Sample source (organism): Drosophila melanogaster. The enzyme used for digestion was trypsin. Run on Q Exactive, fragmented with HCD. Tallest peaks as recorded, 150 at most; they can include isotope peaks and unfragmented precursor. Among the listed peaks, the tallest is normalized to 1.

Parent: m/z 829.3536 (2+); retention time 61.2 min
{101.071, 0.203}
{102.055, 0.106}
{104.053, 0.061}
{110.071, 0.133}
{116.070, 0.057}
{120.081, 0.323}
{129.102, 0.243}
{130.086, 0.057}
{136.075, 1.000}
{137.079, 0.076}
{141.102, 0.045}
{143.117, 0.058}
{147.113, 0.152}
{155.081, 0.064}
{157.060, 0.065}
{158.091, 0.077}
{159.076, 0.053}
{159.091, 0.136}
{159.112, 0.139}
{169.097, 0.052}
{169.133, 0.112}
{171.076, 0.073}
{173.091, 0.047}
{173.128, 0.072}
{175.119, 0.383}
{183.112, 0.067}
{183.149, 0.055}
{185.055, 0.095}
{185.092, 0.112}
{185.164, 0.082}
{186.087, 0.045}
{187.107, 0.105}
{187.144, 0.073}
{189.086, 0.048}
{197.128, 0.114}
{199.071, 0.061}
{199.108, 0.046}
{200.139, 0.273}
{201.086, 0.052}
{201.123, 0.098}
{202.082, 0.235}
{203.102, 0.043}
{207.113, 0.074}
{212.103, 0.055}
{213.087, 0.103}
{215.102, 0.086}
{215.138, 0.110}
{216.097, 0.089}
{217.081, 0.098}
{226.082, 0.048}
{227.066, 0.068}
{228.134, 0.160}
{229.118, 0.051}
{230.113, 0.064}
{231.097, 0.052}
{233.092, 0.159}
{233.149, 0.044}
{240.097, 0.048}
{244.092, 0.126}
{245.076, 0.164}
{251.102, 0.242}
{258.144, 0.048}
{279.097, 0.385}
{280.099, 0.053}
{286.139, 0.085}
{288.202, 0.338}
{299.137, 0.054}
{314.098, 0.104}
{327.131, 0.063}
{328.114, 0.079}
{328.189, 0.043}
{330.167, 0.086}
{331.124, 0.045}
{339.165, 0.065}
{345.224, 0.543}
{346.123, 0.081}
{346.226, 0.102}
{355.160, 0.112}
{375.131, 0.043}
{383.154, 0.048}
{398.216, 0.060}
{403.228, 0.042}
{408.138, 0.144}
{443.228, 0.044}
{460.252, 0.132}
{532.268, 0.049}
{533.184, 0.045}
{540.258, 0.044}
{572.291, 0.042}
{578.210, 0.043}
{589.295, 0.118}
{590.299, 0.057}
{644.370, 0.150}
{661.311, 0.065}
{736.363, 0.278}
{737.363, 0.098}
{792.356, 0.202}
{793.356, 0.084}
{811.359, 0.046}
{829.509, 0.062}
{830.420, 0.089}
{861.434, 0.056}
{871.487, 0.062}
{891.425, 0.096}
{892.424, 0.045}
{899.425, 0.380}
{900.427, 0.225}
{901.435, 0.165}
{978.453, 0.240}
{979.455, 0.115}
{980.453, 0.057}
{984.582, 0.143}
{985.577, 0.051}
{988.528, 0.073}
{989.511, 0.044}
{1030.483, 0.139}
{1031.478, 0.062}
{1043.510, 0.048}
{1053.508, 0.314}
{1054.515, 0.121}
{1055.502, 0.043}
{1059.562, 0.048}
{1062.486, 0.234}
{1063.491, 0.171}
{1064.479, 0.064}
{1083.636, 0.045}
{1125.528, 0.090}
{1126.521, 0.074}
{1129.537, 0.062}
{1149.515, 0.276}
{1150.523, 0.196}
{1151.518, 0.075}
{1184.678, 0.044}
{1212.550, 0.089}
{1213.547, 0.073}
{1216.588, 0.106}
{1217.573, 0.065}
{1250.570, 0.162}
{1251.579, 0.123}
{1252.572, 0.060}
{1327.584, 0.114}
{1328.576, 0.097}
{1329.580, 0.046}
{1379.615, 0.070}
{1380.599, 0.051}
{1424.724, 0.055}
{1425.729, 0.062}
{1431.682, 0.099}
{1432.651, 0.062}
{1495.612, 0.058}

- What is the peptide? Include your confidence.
  SNEDSFSVMEEDLR (99%)

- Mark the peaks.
  102.06 = Imm-E | 104.05 = Imm-M | 120.08 = Imm-F | 158.09 = y1-NH3 | 175.12 = y1 | 185.06 = b2-NH3 | 202.08 = b2 | 288.20 = y2 | 314.10 = b3-NH3 | 331.12 = b3 | 403.23 = y3 | 532.27 = y4 | 533.18 = b5 | 661.31 = y5 | 792.36 = y6 | 793.36 = y6 isotope | 891.43 = y7 | 892.42 = y7 isotope | 978.45 = y8 | 979.46 = y8 isotope | 980.45 = y8 2nd isotope | 1125.53 = y9 | 1212.55 = y10 | 1213.55 = y10 isotope | 1327.58 = y11 | 1328.58 = y11 isotope | 1329.58 = y11 2nd isotope